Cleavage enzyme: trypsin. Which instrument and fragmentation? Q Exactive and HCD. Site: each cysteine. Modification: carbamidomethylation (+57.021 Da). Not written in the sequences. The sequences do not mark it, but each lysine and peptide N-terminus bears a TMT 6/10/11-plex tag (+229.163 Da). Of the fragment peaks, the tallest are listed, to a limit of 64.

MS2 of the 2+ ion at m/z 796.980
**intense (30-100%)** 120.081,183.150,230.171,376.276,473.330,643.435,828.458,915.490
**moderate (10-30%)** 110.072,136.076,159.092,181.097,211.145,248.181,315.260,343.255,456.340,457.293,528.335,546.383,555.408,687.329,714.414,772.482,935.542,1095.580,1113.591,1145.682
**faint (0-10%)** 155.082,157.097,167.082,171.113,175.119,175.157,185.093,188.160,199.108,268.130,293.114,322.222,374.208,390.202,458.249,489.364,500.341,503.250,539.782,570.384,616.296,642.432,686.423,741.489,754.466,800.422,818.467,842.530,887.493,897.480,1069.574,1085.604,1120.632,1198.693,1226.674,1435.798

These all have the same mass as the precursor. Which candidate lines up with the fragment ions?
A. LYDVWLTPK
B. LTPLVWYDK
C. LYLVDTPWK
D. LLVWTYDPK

D
A count of matched b and y ions gives 4 for A, 2 for B, 2 for C and 8 for D.

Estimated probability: 99%
Peak assignments:
* 376.276 = y1
* 473.330 = y2
* 343.255 = b1
* 456.340 = b2
* 555.408 = b3
* 741.489 = b4
* 842.530 = b5
* 1120.632 = b7
* 315.260 = a1
* 136.076 = immonium Y
* 159.092 = immonium W
* 230.171 = whole tag